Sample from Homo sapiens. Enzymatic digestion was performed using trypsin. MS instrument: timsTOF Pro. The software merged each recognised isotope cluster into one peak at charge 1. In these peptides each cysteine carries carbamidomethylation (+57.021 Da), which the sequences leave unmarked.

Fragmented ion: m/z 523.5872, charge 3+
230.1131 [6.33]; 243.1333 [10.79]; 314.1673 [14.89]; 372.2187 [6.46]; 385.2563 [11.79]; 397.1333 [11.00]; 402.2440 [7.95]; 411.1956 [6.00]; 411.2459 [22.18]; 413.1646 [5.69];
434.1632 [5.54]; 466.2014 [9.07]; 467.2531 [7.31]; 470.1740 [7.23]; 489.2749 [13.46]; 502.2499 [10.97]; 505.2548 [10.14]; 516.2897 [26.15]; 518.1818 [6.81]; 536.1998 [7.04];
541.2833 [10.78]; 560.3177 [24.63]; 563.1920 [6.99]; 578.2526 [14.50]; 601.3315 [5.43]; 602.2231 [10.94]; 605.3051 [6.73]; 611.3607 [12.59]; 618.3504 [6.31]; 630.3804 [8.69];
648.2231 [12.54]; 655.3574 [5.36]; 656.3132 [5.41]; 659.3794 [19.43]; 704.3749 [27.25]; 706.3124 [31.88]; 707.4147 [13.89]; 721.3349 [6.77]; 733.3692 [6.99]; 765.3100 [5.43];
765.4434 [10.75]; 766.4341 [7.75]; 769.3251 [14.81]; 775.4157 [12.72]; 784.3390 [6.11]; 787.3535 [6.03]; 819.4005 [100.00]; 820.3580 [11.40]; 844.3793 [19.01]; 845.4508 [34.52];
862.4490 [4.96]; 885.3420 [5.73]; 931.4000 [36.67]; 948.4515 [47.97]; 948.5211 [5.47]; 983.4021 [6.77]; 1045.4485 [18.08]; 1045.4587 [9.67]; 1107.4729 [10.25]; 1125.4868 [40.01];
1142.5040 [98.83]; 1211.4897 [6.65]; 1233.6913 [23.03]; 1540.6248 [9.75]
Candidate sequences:
1. LEAIPNSGMDHTQR: 0.99
Elemental formula: C64H105N21O23S | Theoretical neutral mass: 1567.7413 Da | Error: -1.0 ppm | Explained intensity: 28% | Source protein: Choline transporter-like protein 1 (SLC44A1, Q8WWI5) | Location: 76-89 | Residues whose order the peaks leave open: L1-E2, H11-R14
Peak identities: 243.1333 is b2, 314.1673 is b3, 466.2014 is y8(2+), 541.2833 is y4, 602.2231 is internal PNSGMD, 656.3132 is y5, 787.3535 is y6, 844.3793 is y7, 931.4000 is y8, 1045.4485 is y9, 1125.4868 is y10-NH3, 1142.5040 is y10